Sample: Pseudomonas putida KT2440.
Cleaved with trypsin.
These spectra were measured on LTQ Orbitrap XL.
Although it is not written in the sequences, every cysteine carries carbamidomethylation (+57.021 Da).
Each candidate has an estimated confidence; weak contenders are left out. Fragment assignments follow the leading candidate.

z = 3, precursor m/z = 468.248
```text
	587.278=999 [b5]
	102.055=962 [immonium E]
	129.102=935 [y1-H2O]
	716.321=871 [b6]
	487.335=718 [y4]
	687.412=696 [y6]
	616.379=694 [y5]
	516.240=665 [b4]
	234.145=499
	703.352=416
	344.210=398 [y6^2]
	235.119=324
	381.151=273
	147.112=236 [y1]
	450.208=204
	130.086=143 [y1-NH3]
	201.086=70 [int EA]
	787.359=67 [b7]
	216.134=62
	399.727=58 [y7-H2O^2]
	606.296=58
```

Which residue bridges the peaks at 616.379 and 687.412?
The interval measures 71.033 and matches alanine (A), residue mass 71.037.

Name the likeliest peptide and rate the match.
  TREEAEAELRAK - near certain, 99%

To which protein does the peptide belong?
Glucose-6-phosphate isomerase 1 (pgi1, Q88LW9), residues 440 to 451 (shared; other genes: 1).